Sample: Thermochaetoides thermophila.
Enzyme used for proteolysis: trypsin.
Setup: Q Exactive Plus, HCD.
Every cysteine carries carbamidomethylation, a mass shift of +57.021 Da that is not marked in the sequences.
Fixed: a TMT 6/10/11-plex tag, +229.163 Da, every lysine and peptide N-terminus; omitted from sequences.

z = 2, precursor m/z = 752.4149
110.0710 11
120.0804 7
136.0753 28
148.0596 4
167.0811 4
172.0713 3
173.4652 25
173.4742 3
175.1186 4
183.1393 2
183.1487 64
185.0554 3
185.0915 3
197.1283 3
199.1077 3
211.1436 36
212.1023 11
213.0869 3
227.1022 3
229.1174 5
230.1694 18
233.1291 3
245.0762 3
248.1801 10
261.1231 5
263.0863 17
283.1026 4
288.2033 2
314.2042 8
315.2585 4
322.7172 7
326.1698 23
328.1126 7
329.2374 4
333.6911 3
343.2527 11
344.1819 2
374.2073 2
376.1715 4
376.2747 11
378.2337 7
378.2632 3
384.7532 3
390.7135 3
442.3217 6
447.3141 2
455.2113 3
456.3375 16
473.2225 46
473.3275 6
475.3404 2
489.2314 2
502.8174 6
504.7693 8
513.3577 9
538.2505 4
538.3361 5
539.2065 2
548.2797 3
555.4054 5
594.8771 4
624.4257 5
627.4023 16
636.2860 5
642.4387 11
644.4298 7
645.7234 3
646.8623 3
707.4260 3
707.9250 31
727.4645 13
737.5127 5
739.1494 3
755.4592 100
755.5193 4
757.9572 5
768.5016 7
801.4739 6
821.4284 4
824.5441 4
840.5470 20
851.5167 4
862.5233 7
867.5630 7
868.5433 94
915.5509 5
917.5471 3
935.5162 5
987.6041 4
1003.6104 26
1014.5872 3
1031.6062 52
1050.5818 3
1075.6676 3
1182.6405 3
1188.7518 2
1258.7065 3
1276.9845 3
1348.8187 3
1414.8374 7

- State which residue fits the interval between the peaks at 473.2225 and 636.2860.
  The difference is 163.0635, which corresponds to tyrosine (Y), residue mass 163.0633.

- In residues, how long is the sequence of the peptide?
  Length: 11 residues.

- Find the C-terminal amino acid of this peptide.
  Glutamate, i.e. E.

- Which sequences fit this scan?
  LLGNQLYPIDE - 99%

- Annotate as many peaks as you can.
  - b5, 755.4592
- b6, 868.5433
- internal PI-CO, 183.1487
- b7, 1031.6062
- y4, 473.2225
- internal PI, 211.1436
- imm Y, 136.0753
- a7, 1003.6104
- internal PID, 326.1698
- a6, 840.5470
- tag ion, 230.1694
- y2, 263.0863
- b4, 627.4023
- b2, 456.3375
- a5, 727.4645
- b1, 343.2527
- b3, 513.3577
- internal YP, 261.1231
- internal ID, 229.1174
- y5, 636.2860
- b6-NH3, 851.5167
- a1, 315.2585
- y1, 148.0596
- y3, 376.1715
- y4-H2O, 455.2113
- internal GN, 172.0713
- b7-NH3, 1014.5872
- internal YP-CO, 233.1291
- y2-H2O, 245.0762
- internal YPID, 489.2314
- internal LYP, 374.2073

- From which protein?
  DM2 domain-containing protein (CTHT_0000310, G0RXT4, Chaetomium thermophilum), residues 230 to 240.